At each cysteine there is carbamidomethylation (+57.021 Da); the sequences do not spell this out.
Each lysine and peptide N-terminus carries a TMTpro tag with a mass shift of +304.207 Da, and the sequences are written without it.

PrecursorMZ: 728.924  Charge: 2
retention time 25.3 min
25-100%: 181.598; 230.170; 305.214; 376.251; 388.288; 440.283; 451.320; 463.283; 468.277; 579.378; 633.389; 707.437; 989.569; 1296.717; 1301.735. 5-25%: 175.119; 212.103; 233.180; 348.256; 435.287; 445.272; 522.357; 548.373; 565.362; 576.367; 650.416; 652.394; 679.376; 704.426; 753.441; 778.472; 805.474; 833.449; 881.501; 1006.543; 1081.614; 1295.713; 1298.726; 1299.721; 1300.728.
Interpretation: YPNAGAGAK (prob. 99%)
Monoisotopic mass: 1455.8331 Da; Bond coverage: 7 of 8; From protein: Glutamyl aminopeptidase (Enpep, P16406); Residues: 906-914; Taxon: Mus musculus; Neutral mass: 1455.833 Da
Assignments:
- y(1), 451.320
- y(2), 522.357
- y(3), 579.378
- y(4), 650.416
- y(5), 707.437
- y(6), 778.472
- y(8), 989.569
- b(1), 468.277
- b(3), 679.376
- y(4)-NH3, 633.389
- a(1), 440.283
- cleaved tag, 305.214

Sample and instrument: Derived from Mus musculus. Digestion was done with trypsin. How were the spectra acquired? On Orbitrap Eclipse, using HCD.